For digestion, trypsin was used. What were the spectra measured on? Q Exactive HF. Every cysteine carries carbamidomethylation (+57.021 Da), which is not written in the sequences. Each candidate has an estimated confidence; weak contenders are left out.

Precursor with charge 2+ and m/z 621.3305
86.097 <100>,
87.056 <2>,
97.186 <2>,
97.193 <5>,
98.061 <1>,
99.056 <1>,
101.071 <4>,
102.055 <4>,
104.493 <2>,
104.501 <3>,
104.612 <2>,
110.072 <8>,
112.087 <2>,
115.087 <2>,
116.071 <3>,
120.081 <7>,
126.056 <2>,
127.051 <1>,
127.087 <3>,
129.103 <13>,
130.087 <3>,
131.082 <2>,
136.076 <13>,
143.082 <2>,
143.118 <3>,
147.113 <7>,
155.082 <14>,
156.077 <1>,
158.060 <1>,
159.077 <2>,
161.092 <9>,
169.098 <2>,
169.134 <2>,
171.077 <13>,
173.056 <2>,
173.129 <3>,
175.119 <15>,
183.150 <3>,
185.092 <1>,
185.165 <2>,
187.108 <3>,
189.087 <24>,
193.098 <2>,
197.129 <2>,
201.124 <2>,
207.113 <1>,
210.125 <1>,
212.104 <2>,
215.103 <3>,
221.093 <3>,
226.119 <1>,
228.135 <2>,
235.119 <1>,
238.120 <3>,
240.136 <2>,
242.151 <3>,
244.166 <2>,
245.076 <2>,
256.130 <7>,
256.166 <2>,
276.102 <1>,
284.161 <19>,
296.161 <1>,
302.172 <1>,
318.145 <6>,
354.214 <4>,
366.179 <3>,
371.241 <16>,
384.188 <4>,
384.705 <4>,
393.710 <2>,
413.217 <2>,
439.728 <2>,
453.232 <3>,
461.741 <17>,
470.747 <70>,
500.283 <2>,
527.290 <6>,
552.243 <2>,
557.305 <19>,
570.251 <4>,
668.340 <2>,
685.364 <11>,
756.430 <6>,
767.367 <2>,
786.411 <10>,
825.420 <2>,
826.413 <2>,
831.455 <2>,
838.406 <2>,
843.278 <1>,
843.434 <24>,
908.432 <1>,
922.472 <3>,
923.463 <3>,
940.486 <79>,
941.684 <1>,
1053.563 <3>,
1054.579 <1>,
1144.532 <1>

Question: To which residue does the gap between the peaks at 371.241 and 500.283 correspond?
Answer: With a residue mass of 129.043, glutamate (E) matches the gap of 129.042.

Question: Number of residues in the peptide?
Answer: Residue count: 12.

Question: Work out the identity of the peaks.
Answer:
86.10 → immonium L/I
101.07 → immonium Q
102.06 → immonium E
112.09 → immonium R-NH3
127.09 → internal PG-CO
131.08 → internal GT-CO
155.08 → internal PG
159.08 → internal GT
161.09 → a2
169.13 → internal PV-CO
171.08 → b2-H2O
173.13 → internal SL-CO
175.12 → y1
189.09 → b2
197.13 → internal PV
201.12 → internal SL
238.12 → internal PGT-H2O
256.13 → internal PGT
284.16 → b3-H2O
302.17 → b3
354.21 → y3-NH3
371.24 → y3
384.19 → internal PGTQ
384.71 → y7-H2O(2+)
393.71 → y7(2+)
413.22 → y8-H2O(2+)
461.74 → y9-H2O(2+)
470.75 → y9(2+)
500.28 → y4
527.29 → y10(2+)
557.31 → y5
570.25 → internal PGTQGE
668.34 → y6-NH3
786.41 → y7
825.42 → y8-H2O
826.41 → y8-NH3
843.43 → y8
922.47 → y9-H2O
923.46 → y9-NH3
940.49 → y9
1053.56 → y10

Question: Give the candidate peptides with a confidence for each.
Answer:
#1 TSLPGTQGEPVR (high)

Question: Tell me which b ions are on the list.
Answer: b2 and b3.

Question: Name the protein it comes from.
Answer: Apolipophorins (Q9U943, Locusta migratoria), residues 56 to 67.

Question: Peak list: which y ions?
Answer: y1, y3, y4, y5, y7, y8, y9 and y10.

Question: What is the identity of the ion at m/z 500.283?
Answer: The identity of the m/z 500.283 peak is y4: the last 4 residues (EPVR), charge 1+.